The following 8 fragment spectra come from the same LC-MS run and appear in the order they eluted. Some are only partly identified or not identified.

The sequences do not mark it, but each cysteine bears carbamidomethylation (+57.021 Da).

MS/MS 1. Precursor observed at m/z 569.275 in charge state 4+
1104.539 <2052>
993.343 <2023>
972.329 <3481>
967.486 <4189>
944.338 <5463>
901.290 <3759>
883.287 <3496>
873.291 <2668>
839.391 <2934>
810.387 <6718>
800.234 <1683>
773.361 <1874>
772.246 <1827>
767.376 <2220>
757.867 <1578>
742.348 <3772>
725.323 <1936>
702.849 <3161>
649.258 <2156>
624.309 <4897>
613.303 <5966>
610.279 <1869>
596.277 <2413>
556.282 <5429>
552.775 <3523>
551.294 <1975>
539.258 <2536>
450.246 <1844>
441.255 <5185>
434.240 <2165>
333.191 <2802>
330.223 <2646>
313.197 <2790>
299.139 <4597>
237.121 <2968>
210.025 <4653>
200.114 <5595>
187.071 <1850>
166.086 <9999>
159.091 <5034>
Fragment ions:
ion	m/z
imm W	159.091
internal-GE	187.071
b1	200.114
b2	313.197
y2	333.191
y3	434.240
b3	441.255
b4-NH3	539.258
y8++	552.775
b4	556.282
b5-NH3	596.277
b5	613.303
b6-NH3	725.323
b6	742.348
y12-H2O++	757.867
y6	839.391
y7	967.486
y8	1104.539
Peptide: (carb)-RLQDGEEAEVHKEFETWK - 0.85
Matched intensity: 45% | Precursor neutral mass: 2273.071 Da

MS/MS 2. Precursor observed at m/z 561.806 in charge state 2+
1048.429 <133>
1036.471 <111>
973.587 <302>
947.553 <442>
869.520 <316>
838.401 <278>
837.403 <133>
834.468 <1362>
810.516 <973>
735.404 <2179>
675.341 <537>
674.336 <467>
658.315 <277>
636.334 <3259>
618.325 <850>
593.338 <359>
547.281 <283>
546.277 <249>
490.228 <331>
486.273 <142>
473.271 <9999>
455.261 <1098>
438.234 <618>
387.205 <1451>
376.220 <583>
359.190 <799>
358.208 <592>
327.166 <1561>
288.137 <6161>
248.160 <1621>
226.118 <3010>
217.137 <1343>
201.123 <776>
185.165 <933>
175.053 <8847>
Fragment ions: no assignments
Peptide: no confident match
Precursor neutral mass: 1121.597 Da

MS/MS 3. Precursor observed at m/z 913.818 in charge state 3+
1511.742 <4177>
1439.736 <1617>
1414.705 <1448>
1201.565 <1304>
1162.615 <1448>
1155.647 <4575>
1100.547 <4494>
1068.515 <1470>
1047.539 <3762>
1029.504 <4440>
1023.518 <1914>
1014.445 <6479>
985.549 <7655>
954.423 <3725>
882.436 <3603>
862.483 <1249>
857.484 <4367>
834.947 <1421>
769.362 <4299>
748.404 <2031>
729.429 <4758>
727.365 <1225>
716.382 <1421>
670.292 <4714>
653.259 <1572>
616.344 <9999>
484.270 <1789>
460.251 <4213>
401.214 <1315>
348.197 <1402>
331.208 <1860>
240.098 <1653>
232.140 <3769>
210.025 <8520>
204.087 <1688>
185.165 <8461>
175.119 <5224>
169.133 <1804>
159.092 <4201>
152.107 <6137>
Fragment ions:
ion	m/z
y1	175.119
y2	232.140
y3	331.208
b4	401.214
y4	460.251
y9-H2O++	484.270
y6	616.344
b13++	727.365
y7	729.429
b7	748.404
y8	857.484
y9	985.549
y11	1155.647
Peptide: KGSQSFLLSVYNEQGIQQLGVEVGR at M+3 - 0.98
Matched intensity: 37% | Precursor neutral mass: 2738.432 Da (M+3 peak)

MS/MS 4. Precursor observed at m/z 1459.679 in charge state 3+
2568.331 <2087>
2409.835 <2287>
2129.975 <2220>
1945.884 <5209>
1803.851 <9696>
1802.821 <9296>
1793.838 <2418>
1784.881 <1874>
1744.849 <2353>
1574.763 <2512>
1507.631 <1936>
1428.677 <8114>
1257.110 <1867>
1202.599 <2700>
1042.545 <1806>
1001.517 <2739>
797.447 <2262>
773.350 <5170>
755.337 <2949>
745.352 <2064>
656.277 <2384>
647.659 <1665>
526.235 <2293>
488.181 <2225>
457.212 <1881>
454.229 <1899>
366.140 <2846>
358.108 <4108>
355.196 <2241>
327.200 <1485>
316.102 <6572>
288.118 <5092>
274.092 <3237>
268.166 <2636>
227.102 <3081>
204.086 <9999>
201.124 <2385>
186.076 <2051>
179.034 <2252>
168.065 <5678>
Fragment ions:
ion	m/z
internal-PAV	268.166
b3	288.118
internal-SPAV	355.196
internal-VPEM	457.212
b5-H2O	488.181
b7-H2O	656.277
a8	745.352
b8-H2O	755.337
b8	773.350
y6	797.447
y9	1042.545
y10	1202.599
y12	1428.677
y32-NH3++	1793.838
y17	1945.884
y19	2129.975
Peptide: GETMSPAVPEMVSVSDTLTWQALAQCGTPECSSAMLQHLR at M+1 - 0.45 or GETMSPAVPEMVSVSDTLTWQ(deam)ALAQCGTPECSSAMLQHLR - 0.10
Precursor neutral mass: 4376.015 Da (M+1 peak)

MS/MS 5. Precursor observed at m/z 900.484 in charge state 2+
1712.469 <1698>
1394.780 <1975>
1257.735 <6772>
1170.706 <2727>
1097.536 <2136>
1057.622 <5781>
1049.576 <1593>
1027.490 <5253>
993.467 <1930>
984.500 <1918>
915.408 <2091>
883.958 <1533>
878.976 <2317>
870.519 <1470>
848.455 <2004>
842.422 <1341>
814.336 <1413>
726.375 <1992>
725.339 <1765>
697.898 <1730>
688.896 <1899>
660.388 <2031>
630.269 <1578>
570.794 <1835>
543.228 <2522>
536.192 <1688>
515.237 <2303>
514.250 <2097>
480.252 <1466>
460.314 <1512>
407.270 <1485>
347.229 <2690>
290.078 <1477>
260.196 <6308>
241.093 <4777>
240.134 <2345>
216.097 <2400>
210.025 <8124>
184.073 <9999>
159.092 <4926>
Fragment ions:
ion	m/z
b2-H2O	241.093
y2	260.196
y3	347.229
y4	460.314
b9++	514.250
a4	515.237
b4	543.228
b10++	570.794
b5	630.269
y6	660.388
y13-H2O++	688.896
y13++	697.898
b6-H2O	725.339
b9	1027.490
y10	1057.622
y11	1170.706
y12	1257.735
y13	1394.780
Peptide: (carb)-SQFHSLGNLIAELSLK - 0.80
Precursor neutral mass: 1798.953 Da

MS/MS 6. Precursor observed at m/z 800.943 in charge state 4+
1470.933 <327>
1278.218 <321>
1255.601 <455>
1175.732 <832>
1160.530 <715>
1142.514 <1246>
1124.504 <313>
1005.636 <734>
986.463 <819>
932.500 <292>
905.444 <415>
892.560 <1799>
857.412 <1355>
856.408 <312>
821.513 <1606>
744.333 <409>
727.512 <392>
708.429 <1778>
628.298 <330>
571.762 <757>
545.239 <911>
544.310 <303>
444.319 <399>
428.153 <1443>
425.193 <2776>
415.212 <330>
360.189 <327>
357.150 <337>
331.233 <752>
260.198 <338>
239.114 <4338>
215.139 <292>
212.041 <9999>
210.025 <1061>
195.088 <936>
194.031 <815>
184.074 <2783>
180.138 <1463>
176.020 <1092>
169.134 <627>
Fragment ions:
ion	m/z
y2	260.198
y3	331.233
internal-NNQ	357.150
b3-H2O	360.189
y4	444.319
b10-H2O++	571.762
b11-H2O++	628.298
y6	708.429
b6	744.333
y7	821.513
b15-NH3++	856.408
b7	857.412
y8	892.560
b8	986.463
y9	1005.636
b10-H2O	1142.514
b10	1160.530
y11	1175.732
b11-H2O	1255.601
y14	1470.933
Peptide: TYLHNDIESSLVNNQPVVGLLALYTLALK at M+2 - 0.85
Matched intensity: 34% | Precursor neutral mass: 3199.743 Da (M+2 peak)

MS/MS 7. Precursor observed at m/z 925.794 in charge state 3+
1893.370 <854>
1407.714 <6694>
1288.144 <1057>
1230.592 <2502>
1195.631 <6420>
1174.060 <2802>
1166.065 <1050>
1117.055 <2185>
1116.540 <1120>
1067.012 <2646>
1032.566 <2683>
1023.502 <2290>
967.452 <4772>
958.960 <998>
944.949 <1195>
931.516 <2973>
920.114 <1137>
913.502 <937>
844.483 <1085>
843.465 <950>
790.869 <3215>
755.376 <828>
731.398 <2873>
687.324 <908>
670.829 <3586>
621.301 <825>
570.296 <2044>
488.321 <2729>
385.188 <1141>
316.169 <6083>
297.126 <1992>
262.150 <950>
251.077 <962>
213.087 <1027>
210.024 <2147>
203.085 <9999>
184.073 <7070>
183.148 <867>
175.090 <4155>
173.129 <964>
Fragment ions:
ion	m/z
a2	175.090
b2	203.085
y2	262.150
b3	316.169
y4	488.321
y6	731.398
b8	843.465
y7	844.483
y8-H2O	913.502
p-NH3+++	920.114
y8	931.516
y18++	1023.502
y9	1032.566
y19++	1067.012
y20++	1116.540
y21++	1174.060
y10	1195.631
y22++	1230.592
Peptide: MAILDVSLPSGFVPDYTSLNELLSR, carrying a potassium ion in place of a proton (+37.956 Da) at an undetermined site - 0.90
Precursor neutral mass: 2774.360 Da

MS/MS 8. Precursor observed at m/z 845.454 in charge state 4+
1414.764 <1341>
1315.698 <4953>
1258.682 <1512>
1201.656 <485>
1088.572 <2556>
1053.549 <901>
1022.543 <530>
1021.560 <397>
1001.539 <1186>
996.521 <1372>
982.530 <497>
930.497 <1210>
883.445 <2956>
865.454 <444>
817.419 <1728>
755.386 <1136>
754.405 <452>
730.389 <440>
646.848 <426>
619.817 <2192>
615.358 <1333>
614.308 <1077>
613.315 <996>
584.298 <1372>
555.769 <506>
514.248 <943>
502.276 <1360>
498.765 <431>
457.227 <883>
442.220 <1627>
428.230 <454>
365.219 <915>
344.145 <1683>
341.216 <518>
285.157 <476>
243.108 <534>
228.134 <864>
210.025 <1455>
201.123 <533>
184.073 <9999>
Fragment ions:
ion	m/z
internal-LS	201.123
internal-AVG	228.134
internal-GNA	243.108
internal-IGN	285.157
internal-AVGL	341.216
internal-IDD	344.145
y3	365.219
internal-LIDD	457.227
b10++	498.765
y4	502.276
b12++	584.298
y5	615.358
b13++	619.817
y6	730.389
b16++	754.405
b7	755.386
y7	817.419
b9	883.445
y8	930.497
b10	996.521
y9	1001.539
b11	1053.549
y10	1088.572
y11	1201.656
y12	1258.682
y13	1315.698
y14	1414.764
Peptide: KHGSTIMGAIGNAVGLIDDLVGGLSALSDLHAFK at M+1 - 0.99
Matched intensity: 65% | Precursor neutral mass: 3377.787 Da (M+1 peak)

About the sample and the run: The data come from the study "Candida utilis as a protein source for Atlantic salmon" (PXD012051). Organism: Salmo salar. Plasma diluted to 40 µg protein, in-solution trypsin digestion, ZipTip C18 cleanup; nanoLC on 50 cm Acclaim PepMap C18 coupled to Q Exactive, DDA top-10 HCD, label-free MS1 quantification with MaxQuant. Conditions of this sample: material: blood plasma. Protease for the digest: trypsin. Spectra were acquired on Q Exactive.